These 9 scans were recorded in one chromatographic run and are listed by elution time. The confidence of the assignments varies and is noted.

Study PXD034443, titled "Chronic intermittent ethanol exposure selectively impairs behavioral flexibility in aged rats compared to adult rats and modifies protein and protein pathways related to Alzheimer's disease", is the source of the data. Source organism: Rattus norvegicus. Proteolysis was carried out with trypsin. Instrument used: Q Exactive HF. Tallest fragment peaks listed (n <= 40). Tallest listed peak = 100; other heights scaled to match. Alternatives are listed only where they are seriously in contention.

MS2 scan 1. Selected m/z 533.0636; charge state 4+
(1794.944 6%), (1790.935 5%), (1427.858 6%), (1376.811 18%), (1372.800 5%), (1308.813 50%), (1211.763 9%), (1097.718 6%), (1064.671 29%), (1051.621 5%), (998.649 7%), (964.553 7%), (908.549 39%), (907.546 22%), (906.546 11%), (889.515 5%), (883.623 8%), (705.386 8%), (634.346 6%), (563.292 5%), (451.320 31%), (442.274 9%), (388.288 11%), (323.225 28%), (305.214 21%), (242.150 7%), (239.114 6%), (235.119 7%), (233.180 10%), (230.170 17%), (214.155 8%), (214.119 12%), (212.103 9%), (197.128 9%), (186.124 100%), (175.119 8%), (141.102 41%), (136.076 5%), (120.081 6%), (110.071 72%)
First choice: unidentified

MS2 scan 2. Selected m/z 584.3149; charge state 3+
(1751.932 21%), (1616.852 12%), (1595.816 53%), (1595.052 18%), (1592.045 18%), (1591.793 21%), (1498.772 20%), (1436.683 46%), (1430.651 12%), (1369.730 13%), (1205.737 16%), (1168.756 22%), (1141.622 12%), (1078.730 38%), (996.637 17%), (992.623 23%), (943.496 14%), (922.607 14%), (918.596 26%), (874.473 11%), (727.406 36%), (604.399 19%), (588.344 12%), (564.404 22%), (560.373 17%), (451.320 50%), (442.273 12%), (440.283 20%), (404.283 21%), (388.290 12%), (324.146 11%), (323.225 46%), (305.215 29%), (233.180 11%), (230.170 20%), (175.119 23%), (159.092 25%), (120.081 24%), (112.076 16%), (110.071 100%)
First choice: no reliable match

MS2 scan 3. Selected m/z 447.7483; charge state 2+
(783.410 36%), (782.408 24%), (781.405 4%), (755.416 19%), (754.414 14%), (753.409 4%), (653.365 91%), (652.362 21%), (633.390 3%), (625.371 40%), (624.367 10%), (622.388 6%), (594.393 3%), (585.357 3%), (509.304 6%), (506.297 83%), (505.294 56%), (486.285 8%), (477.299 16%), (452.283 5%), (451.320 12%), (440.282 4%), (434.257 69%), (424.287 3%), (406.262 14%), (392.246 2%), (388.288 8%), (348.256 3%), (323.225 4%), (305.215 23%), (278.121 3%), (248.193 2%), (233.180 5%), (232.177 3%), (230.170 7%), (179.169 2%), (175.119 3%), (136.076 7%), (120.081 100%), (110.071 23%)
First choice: unknown

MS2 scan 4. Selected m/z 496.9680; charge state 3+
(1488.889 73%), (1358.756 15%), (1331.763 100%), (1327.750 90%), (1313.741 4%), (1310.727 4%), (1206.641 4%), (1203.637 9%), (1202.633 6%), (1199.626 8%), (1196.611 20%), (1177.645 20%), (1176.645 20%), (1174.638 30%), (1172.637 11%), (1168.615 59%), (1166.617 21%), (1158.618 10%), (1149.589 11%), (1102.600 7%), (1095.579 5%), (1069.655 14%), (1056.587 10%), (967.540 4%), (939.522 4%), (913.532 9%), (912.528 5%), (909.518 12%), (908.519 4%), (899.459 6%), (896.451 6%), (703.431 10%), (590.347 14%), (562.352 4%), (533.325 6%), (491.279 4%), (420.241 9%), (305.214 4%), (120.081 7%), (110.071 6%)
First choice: [+304.2071]-DLGLFSTK[+304.2071] [low]
Fragment ions:
(1488.889 73%) [parent+], (1358.756 15%) [none], (1331.763 100%) [none], (1327.750 90%) [none], (1313.741 4%) [none], (1310.727 4%) [none], (1206.641 4%) [none], (1203.637 9%) [none], (1202.633 6%) [none], (1199.626 8%) [none], (1196.611 20%) [none], (1177.645 20%) [none], (1176.645 20%) [none], (1174.638 30%) [none], (1172.637 11%) [none], (1168.615 59%) [none], (1166.617 21%) [none], (1158.618 10%) [none], (1149.589 11%) [none], (1102.600 7%) [none], (1095.579 5%) [none], (1069.655 14%) [y7+], (1056.587 10%) [none], (967.540 4%) [none], (939.522 4%) [none], (913.532 9%) [none], (912.528 5%) [none], (909.518 12%) [none], (908.519 4%) [none], (899.459 6%) [none], (896.451 6%) [none], (703.431 10%) [b4+], (590.347 14%) [b3+], (562.352 4%) [a3+], (533.325 6%) [b2+], (491.279 4%) [none], (420.241 9%) [b1+], (305.214 4%) [intact tag], (120.081 7%) [F immonium], (110.071 6%) [none]

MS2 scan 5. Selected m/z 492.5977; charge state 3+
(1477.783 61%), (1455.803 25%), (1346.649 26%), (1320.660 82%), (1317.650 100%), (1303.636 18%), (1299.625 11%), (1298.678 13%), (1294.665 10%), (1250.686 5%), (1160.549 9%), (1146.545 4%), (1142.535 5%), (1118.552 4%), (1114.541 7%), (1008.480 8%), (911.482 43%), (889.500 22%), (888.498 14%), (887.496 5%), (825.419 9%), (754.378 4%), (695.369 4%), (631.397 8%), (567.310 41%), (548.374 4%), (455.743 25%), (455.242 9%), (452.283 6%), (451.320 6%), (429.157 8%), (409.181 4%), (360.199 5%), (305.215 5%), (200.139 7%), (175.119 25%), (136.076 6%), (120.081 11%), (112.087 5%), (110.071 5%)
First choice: not identified

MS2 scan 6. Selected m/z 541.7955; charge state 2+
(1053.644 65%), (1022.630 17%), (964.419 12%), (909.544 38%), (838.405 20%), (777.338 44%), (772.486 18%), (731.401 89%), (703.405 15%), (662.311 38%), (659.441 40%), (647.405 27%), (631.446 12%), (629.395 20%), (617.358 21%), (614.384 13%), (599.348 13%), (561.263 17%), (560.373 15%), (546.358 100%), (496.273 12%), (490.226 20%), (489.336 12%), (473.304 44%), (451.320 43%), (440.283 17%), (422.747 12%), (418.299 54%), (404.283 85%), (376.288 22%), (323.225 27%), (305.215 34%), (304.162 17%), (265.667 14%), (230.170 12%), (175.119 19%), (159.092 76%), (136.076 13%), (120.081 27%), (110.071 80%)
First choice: no confident match

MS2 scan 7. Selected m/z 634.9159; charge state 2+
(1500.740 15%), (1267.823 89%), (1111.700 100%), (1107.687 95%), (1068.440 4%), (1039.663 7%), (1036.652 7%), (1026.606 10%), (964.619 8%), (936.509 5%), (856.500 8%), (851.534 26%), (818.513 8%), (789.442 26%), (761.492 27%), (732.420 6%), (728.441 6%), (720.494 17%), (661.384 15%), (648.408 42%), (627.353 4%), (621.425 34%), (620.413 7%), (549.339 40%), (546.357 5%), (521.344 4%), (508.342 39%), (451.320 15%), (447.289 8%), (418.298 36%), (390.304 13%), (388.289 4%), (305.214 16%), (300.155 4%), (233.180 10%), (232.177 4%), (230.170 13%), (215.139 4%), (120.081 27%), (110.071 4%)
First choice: unknown

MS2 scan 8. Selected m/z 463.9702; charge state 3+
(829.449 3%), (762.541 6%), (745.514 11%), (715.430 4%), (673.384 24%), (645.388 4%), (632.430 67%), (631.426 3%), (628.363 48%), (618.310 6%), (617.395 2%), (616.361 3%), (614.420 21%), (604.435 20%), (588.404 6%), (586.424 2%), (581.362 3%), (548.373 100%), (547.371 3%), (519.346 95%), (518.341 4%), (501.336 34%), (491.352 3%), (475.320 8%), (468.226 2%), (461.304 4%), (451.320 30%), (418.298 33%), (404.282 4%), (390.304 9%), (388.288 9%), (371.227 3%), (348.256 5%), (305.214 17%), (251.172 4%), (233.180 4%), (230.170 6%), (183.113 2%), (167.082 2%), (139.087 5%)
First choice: unassigned

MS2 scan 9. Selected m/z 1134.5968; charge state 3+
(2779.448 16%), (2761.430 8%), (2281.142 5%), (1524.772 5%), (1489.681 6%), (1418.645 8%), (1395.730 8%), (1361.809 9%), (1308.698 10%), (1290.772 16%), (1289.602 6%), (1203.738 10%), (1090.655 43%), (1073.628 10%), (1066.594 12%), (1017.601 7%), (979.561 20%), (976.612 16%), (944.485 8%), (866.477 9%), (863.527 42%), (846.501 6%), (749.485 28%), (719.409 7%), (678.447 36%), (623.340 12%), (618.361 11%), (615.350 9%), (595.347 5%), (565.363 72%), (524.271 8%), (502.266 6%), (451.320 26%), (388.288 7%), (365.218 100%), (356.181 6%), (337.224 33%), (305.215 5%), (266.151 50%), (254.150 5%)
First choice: unassigned